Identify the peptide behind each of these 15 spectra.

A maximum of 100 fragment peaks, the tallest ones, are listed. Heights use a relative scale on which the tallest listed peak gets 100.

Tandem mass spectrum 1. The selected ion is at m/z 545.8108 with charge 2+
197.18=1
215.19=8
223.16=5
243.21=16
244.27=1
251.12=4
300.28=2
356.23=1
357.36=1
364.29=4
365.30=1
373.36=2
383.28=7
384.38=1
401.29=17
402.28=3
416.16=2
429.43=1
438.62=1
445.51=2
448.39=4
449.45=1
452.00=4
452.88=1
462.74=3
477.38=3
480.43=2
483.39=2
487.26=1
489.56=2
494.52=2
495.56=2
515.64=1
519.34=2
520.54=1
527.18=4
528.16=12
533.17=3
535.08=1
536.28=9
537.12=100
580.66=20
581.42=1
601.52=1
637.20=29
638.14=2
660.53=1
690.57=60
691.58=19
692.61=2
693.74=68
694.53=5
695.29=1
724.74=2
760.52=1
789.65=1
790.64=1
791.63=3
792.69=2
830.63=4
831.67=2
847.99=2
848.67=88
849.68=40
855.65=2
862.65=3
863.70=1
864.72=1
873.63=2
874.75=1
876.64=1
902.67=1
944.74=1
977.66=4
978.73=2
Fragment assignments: 215.19: a2+ | 243.21: b2+ | 300.28: b3+ | 383.28: b4-H2O+ | 384.38: b4-H2O+ M+1 | 401.29: b4+ | 402.28: b4+ M+1 | 477.38: y4-NH3+ | 494.52: y4+ | 537.12: precursor-H2O++ | 690.57: y6+ | 691.58: y6+ M+1 | 791.63: y7+ | 830.63: y8-H2O+ | 848.67: y8+ | 849.68: y8+ M+1 | 855.65: b8-H2O+ | 873.63: b8+ | 874.75: b8+ M+1 | 977.66: y9+ | 978.73: y9+ M+1
Candidates, best first: {"LEGTPVYIAK": "99%"}

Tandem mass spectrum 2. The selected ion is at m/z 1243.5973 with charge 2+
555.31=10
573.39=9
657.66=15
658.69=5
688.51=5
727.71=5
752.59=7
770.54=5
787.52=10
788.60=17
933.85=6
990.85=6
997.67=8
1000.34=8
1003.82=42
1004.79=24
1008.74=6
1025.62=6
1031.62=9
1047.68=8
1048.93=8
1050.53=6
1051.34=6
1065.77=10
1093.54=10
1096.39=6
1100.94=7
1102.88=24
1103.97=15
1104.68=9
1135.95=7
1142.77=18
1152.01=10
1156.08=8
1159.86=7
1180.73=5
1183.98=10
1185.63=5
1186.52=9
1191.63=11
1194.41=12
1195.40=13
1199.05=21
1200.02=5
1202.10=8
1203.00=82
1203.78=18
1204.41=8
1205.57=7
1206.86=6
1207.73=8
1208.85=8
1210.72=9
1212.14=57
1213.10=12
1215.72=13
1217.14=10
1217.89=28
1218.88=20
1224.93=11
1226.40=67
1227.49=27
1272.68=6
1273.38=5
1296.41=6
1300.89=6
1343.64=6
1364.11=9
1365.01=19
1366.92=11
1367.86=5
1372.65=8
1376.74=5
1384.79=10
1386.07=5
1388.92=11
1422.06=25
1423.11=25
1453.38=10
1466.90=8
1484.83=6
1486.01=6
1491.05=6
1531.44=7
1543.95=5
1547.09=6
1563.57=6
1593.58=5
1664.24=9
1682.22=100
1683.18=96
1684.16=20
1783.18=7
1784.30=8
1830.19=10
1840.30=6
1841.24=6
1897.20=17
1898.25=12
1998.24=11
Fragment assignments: 573.39: b6-NH3+ | 657.66: y6+ | 658.69: y6+ M+1 | 787.52: b9-H2O+ | 788.60: b9-NH3+ | 1003.82: y10+ | 1004.79: y10+ M+1 | 1047.68: b11-H2O+ | 1065.77: b11+ | 1102.88: y11+ | 1103.97: y11+ M+1 | 1104.68: b12-H2O+ | 1217.89: y12+ | 1218.88: y12+ M+1 | 1365.01: y13+ | 1384.79: b14+ | 1422.06: y14+ | 1423.11: y14+ M+1 | 1466.90: b15-NH3+ | 1682.22: y16+ | 1683.18: y16+ M+1 | 1783.18: y17+ | 1784.30: y17+ M+1 | 1840.30: y18+ | 1841.24: y18+ M+1 | 1897.20: y19+ | 1898.25: y19+ M+1 | 1998.24: y20+
Candidates, best first: {"QGM(ox)GVTGGTPYGFDVGSSDQGLVLK": "99%"}

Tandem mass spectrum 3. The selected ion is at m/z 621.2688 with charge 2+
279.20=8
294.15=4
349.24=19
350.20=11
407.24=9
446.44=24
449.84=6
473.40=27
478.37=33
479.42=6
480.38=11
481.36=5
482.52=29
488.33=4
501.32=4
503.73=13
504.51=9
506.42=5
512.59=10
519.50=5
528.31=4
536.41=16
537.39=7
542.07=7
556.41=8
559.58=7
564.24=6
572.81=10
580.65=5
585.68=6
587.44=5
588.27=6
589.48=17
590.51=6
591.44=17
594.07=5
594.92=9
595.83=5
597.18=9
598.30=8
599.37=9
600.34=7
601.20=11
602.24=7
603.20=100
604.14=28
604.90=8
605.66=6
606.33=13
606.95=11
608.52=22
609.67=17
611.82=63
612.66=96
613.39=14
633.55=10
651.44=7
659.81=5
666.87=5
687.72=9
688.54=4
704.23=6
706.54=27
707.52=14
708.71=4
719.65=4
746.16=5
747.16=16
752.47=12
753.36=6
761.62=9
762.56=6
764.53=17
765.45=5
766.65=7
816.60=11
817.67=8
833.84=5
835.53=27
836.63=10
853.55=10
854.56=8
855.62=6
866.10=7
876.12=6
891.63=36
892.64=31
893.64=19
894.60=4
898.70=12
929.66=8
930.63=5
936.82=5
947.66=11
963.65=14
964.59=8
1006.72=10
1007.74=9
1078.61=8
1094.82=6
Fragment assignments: 279.20: b2+ | 349.24: y3+ | 407.24: b3+ | 478.37: y4+ | 479.42: y4+ M+1 | 482.52: y8++ | 519.50: b4-NH3+ | 536.41: b4+ | 537.39: b4+ M+1 | 591.44: y5+ | 612.66: precursor-H2O++ | 651.44: b5+ | 706.54: y6+ | 707.52: y6+ M+1 | 764.53: b6+ | 765.45: b6+ M+1 | 835.53: y7+ | 836.63: y7+ M+1 | 963.65: y8+ | 964.59: y8+ M+1 | 1078.61: y9+
Candidates, best first: {"YDQEDIESSR": "99%"}

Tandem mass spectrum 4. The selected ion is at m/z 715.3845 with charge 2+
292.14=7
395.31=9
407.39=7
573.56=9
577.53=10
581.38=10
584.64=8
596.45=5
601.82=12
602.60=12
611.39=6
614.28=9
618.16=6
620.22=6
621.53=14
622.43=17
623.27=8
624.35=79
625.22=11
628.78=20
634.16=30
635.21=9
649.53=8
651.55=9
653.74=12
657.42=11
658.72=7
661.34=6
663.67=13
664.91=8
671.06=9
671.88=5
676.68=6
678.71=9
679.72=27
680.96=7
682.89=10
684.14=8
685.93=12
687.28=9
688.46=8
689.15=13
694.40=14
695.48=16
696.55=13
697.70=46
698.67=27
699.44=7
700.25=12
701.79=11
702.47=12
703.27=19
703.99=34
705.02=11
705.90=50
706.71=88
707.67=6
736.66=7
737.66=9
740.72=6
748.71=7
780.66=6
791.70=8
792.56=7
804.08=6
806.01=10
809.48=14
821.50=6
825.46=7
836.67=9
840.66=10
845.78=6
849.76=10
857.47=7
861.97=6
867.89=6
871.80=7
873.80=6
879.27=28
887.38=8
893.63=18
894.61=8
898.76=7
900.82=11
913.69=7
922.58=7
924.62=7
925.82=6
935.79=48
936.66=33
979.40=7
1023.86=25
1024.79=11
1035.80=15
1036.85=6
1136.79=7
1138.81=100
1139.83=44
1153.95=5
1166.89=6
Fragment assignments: 292.14: b2+ | 395.31: y3+ | 407.39: b3+ | 581.38: b5+ | 621.53: y5+ | 634.16: y11++ | 694.40: b6+ | 706.71: precursor-H2O++ | 736.66: y6+ | 809.48: b7+ | 849.76: y7+ | 922.58: b8+ | 936.66: y8+ | 1023.86: y9+ | 1024.79: y9+ M+1 | 1035.80: b9+ | 1036.85: b9+ M+1 | 1136.79: b10+ | 1138.81: y10+ | 1139.83: y10+ M+1
Candidates, best first: {"YKDSSLDIITFK": "99%"}

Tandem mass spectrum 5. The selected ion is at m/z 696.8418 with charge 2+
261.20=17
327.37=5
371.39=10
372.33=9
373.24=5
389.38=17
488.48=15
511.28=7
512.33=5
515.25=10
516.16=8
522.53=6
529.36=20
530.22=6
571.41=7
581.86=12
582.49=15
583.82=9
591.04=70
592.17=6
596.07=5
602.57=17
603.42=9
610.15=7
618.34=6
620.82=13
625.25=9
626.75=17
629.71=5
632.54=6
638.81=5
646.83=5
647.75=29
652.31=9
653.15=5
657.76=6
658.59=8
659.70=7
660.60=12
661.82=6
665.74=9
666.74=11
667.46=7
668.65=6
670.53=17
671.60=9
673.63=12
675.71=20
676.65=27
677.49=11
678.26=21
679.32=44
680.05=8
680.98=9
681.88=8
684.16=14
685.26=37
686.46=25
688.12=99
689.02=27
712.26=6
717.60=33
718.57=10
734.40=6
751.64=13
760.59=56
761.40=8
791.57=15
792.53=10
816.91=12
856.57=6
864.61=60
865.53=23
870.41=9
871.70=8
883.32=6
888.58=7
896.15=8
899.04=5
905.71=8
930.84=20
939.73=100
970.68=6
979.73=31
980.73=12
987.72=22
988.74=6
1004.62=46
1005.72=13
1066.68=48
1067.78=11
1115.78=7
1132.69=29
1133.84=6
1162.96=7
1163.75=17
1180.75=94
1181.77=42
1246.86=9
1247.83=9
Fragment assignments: 261.20: y2+ | 327.37: b3+ | 371.39: y3-H2O+ | 389.38: y3+ | 488.48: y4+ | 529.36: b5+ | 530.22: b5+ M+1 | 591.04: y10++ | 602.57: y5+ | 603.42: y5+ M+1 | 647.75: y11++ | 658.59: b6-H2O+ | 676.65: b6+ | 677.49: b6+ M+1 | 688.12: precursor-H2O++ | 717.60: y6+ | 718.57: y6+ M+1 | 791.57: b7+ | 792.53: b7+ M+1 | 864.61: y7+ | 865.53: y7+ M+1 | 888.58: b8-NH3+ | 905.71: b8+ | 979.73: y8+ | 980.73: y8+ M+1 | 987.72: b9-NH3+ | 988.74: b9-NH3+ M+1 | 1004.62: b9+ | 1005.72: b9+ M+1 | 1066.68: y9+ | 1067.78: y9+ M+1 | 1115.78: b10-NH3+ | 1132.69: b10+ | 1133.84: b10+ M+1 | 1180.75: y10+ | 1181.77: y10+ M+1 | 1246.86: b11+
Candidates, best first: {"VINSDFDNVQNK": "99%"}

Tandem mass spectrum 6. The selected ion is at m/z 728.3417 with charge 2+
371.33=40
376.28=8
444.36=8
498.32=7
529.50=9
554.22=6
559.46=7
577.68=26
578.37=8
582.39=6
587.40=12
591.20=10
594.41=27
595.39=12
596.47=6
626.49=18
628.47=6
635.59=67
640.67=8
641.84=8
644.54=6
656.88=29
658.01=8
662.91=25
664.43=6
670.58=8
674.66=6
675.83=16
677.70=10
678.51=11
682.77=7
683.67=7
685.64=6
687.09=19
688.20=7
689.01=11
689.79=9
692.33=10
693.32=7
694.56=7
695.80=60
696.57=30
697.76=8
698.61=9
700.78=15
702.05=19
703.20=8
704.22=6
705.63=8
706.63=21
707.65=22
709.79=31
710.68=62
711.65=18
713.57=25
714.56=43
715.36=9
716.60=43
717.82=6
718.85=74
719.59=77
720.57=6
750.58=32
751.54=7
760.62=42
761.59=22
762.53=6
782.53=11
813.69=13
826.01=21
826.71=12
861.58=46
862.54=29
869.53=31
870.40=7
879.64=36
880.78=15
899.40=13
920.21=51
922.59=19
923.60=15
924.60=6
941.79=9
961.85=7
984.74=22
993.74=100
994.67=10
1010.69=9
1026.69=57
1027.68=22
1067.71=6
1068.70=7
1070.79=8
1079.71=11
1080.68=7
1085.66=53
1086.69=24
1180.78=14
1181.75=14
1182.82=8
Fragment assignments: 371.33: y3+ | 559.46: b5-H2O+ | 587.40: y5+ | 635.59: y10++ | 678.51: a6+ | 706.63: b6+ | 719.59: precursor-H2O++ | 750.58: y6+ | 751.54: y6+ M+1 | 869.53: b7+ | 870.40: b7+ M+1 | 879.64: y7+ | 880.78: y7+ M+1 | 1026.69: y8+ | 1027.68: y8+ M+1 | 1067.71: b9-H2O+ | 1085.66: b9+ | 1086.69: b9+ M+1
Candidates, best first: {"ADDKFEYTDPVR": "99%"}

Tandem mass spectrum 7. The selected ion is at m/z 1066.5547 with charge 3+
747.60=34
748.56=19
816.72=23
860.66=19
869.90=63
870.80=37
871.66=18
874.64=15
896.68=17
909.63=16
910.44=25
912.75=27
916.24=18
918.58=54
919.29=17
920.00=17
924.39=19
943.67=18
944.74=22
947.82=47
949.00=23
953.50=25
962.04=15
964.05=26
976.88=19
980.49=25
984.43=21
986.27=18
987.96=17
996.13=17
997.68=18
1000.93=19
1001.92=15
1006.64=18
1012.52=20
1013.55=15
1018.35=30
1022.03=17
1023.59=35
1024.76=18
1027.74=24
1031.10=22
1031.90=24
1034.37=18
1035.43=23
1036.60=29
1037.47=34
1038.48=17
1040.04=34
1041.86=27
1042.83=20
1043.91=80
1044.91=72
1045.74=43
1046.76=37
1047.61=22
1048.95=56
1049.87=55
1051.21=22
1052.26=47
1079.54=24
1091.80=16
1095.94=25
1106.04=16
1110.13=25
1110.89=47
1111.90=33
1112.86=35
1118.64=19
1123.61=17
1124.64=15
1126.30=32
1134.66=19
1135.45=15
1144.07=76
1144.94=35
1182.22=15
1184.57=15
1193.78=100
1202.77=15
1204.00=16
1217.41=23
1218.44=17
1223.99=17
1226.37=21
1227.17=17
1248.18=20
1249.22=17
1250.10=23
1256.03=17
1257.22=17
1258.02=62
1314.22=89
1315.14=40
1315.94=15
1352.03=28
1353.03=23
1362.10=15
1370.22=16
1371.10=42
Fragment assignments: 747.60: y7+ | 748.56: y7+ M+1 | 860.66: y8+ | 874.64: b17++ | 912.75: b9+ | 924.39: b18++ | 947.82: y9+ | 949.00: y9+ M+1 | 1041.86: b10+ | 1042.83: b10+ M+1 | 1043.91: y19++ | 1079.54: y20++ | 1110.89: y10+ | 1111.90: y10+ M+1 | 1112.86: b11+ | 1126.30: b21++ | 1144.07: y21++ | 1223.99: y11+ | 1226.37: b23++ | 1352.03: y12+ | 1353.03: y12+ M+1
Candidates, best first: {"GESGQILQVEAPIHSSNVQLYSISAEVVSR": "90%"}

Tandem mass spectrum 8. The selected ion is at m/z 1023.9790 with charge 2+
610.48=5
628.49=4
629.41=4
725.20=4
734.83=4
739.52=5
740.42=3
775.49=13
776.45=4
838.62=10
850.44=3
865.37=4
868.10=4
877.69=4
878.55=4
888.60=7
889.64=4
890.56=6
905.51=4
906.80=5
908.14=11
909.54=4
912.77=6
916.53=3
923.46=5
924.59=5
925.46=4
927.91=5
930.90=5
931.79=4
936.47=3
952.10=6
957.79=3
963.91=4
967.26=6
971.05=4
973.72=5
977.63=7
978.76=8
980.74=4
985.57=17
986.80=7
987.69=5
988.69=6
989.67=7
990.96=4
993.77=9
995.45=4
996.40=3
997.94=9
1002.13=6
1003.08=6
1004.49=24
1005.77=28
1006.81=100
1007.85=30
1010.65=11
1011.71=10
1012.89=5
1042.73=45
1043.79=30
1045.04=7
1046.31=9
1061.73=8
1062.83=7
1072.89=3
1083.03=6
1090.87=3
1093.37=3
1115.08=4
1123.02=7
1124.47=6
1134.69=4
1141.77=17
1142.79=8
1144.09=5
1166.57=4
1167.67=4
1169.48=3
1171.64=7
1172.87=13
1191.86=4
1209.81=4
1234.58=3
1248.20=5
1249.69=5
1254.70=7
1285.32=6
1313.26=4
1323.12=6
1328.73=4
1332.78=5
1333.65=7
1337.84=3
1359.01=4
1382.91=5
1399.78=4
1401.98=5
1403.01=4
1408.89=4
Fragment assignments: 610.48: y6+ | 629.41: b5-NH3+ | 739.52: y7+ | 775.49: b6-H2O+ | 838.62: y8+ | 888.60: b7-H2O+ | 977.63: a8+ | 985.57: y9+ | 988.69: b8-NH3+ | 1005.77: b8+ | 1042.73: y10+ | 1043.79: y10+ M+1 | 1141.77: y11+ | 1142.79: y11+ M+1 | 1209.81: b10+ | 1401.98: y13+ | 1403.01: y13+ M+1
Candidates, best first: {"EQMEQFLVGFVEGYAGDK": "90%"}

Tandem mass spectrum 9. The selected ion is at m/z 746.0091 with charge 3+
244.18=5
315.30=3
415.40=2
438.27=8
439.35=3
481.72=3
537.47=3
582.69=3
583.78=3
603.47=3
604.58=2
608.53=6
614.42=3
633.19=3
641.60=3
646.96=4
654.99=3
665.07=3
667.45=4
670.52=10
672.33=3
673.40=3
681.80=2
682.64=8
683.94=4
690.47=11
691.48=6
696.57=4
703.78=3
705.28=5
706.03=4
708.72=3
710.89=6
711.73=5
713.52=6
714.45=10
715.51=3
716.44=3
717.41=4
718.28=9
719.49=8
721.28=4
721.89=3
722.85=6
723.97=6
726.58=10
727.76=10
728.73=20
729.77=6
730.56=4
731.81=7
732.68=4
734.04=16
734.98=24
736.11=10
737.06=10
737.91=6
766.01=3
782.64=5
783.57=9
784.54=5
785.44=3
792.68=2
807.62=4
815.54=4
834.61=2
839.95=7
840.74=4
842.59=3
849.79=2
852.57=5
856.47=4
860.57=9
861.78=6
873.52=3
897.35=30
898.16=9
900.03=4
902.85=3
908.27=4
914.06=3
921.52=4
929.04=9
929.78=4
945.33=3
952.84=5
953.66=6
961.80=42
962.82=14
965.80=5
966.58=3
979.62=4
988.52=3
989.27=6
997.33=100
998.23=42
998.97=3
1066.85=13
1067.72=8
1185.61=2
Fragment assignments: 244.18: b2+ | 438.27: y4+ | 439.35: y4+ M+1 | 718.28: y15++ | 897.35: y18++ | 921.52: y9+ | 961.80: y19++ | 997.33: y20++
Candidates, best first: {"NEAENDEAAEAGNEAIAVPHGK": "99%"}

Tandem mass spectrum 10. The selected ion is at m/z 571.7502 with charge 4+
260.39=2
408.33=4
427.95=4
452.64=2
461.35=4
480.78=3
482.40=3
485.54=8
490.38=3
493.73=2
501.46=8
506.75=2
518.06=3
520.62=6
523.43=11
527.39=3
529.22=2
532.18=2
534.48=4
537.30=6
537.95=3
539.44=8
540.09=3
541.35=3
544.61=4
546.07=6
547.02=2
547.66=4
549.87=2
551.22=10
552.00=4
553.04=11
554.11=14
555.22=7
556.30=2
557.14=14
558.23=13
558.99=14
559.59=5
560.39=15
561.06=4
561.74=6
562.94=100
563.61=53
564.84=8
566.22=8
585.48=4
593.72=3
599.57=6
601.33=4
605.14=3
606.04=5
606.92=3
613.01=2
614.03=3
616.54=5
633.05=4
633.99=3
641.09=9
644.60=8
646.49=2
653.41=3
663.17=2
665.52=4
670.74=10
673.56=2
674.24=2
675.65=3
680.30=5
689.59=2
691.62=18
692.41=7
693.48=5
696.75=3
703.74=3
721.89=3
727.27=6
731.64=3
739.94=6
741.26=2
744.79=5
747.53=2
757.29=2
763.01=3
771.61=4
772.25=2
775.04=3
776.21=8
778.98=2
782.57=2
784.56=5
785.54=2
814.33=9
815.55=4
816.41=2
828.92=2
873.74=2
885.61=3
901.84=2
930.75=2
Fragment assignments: 523.43: y14+++ | 641.09: y11++ | 691.62: y12++ | 814.33: b8-H2O+
Candidates, best first: {"EKEGESGDATAM(ox)EGVEEKDEK": "95%"}

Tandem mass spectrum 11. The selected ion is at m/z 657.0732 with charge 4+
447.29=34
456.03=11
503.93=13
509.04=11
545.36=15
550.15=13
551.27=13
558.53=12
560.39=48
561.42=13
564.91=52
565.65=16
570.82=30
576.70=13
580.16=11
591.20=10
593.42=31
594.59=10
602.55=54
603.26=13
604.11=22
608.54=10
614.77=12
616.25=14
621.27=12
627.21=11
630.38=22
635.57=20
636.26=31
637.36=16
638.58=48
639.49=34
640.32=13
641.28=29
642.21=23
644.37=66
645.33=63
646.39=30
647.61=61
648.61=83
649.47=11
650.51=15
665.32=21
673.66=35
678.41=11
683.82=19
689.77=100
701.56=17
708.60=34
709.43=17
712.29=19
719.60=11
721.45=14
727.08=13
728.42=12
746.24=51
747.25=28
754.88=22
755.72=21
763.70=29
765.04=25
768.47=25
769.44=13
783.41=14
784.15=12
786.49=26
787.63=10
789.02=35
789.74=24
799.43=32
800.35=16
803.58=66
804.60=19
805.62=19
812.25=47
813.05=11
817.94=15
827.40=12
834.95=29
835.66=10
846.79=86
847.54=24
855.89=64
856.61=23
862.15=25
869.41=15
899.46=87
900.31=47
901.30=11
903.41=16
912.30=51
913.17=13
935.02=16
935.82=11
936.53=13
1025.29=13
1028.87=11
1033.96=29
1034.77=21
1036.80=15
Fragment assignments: 447.29: y4+ | 509.04: b8++ | 560.39: y5+ | 561.42: y5+ M+1 | 673.66: b11++ | 768.47: b6+ | 769.44: b6+ M+1 | 786.49: y7-NH3+ | 787.63: y7-NH3+ M+1 | 803.58: y7+ | 804.60: y7+ M+1 | 812.25: b13++ | 855.89: b14++ | 912.30: b15++
Candidates, best first: {"RKPAWETFVDDYNSLNEINASR": "99%"}

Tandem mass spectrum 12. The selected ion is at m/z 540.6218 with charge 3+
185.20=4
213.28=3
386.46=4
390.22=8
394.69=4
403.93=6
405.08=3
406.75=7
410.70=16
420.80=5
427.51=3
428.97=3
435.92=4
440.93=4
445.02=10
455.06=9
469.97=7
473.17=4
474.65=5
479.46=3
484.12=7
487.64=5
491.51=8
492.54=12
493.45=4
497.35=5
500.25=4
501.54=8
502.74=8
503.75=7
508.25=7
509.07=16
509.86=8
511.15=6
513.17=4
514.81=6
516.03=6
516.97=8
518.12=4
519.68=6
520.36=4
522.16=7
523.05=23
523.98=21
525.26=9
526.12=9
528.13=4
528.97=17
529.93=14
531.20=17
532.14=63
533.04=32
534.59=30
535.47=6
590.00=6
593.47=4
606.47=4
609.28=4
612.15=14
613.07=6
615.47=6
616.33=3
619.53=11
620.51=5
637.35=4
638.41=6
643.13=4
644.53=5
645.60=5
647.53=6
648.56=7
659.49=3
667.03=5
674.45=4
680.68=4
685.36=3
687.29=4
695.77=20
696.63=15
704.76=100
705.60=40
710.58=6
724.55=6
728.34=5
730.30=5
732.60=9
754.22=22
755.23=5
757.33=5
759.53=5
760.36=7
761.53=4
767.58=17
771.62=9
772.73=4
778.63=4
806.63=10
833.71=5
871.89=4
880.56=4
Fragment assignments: 213.28: b2+ | 445.02: b8++ | 501.54: b9++ | 532.14: y5+ | 534.59: precursor-H2O+++ | 612.15: y11++ | 619.53: y6+ | 620.51: y6+ M+1 | 704.76: y13++ | 732.60: y7+ | 754.22: y14++
Candidates, best first: {"LVNAHHDTLSNALSK": "99%"}

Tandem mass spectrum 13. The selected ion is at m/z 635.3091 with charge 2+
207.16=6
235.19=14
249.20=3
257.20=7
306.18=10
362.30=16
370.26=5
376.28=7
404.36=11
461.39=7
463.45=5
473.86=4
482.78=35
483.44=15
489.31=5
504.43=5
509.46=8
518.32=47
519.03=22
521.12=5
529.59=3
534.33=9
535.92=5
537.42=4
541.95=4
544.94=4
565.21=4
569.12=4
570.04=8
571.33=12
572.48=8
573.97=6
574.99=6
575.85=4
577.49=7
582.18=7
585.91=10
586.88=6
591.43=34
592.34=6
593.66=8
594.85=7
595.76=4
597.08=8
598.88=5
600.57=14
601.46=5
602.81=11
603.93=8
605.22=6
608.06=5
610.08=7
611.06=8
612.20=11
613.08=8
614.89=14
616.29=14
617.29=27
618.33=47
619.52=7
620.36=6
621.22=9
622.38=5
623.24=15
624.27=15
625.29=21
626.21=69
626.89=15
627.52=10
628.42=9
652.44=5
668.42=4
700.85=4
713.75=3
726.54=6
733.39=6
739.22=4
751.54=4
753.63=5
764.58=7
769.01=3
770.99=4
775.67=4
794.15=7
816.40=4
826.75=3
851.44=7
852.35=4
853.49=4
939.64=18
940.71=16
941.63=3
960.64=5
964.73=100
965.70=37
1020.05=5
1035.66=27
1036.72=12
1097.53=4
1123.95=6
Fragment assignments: 207.16: a2+ | 235.19: b2+ | 306.18: b3+ | 482.78: y8++ | 518.32: y9++ | 537.42: y4+ | 618.33: b6+ | 619.52: b6+ M+1 | 626.21: precursor-H2O++ | 652.44: y5+ | 733.39: b7+ | 960.64: b9+ | 964.73: y8+ | 965.70: y8+ M+1 | 1035.66: y9+ | 1036.72: y9+ M+1
Candidates, best first: {"YAAPNTDVQYK": "99%"}

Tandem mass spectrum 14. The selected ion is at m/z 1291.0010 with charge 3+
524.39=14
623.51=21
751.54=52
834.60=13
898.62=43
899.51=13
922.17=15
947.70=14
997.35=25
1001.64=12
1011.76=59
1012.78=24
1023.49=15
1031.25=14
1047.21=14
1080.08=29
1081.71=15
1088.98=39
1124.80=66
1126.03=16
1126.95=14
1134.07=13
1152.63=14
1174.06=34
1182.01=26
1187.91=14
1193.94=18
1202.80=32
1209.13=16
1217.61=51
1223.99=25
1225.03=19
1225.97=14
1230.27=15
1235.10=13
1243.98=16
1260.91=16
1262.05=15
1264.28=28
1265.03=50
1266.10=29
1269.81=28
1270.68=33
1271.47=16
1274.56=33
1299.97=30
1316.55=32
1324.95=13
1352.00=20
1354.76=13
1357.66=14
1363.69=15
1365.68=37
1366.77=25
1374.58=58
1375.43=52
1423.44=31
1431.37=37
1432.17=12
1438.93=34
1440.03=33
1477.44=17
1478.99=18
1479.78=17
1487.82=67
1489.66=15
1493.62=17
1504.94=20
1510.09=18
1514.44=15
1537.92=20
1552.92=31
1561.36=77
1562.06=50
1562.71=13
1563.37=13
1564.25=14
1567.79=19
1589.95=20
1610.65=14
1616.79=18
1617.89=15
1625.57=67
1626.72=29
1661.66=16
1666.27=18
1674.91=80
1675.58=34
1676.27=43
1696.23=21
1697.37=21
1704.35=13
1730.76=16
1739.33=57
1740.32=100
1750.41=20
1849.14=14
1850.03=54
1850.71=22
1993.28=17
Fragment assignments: 524.39: y4+ | 623.51: y5+ | 751.54: y7+ | 898.62: y8+ | 899.51: y8+ M+1 | 997.35: y18++ | 1011.76: y9+ | 1012.78: y9+ M+1 | 1088.98: b21++ | 1124.80: y10+ | 1182.01: b22++ | 1217.61: b23++ | 1260.91: b24++ | 1324.95: b25++ | 1352.00: y12+ | 1374.58: b26++ | 1438.93: y13+ | 1440.03: y13+ M+1 | 1510.09: y14+ | 1562.71: y29++ | 1739.33: b33++ | 1849.14: b35++ | 1993.28: y18+
Candidates, best first: {"EGGLDYLGNPNLVHAQSILAIWASQVILM(ox)GAVEGYR": "99%"}

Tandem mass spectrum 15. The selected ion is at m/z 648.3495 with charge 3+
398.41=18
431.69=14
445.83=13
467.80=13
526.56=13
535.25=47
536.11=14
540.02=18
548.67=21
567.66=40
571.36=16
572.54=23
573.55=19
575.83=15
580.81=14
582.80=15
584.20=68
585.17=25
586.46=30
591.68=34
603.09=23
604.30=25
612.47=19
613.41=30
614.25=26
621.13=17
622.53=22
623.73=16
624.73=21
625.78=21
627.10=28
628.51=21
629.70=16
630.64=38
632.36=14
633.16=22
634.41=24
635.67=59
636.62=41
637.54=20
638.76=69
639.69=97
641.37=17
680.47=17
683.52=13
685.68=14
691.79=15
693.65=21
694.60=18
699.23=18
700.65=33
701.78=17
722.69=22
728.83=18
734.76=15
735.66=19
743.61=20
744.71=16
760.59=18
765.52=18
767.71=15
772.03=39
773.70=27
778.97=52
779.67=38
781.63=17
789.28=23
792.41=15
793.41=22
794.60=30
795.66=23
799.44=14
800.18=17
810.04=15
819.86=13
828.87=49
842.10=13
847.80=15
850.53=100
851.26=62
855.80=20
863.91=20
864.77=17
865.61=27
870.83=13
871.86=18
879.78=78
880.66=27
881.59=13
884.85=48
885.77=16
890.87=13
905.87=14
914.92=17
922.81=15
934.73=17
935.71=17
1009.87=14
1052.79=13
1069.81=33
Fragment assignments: 622.53: b12++ | 632.36: y11++ | 680.47: b7+ | 700.65: y6+ | 701.78: y6+ M+1 | 743.61: b14++ | 773.70: y14++ | 778.97: b15++ | 884.85: b17++
Candidates, best first: {"IGVQPNATVESFQNAVLR": "90%"}

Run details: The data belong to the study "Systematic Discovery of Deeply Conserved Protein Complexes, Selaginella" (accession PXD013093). Sampled organism(s): Selaginella moellendorffii. The protease here was trypsin. The experiment used Orbitrap Fusion Lumos as its mass spectrometer. Fragment tolerance: 0.5 m/z.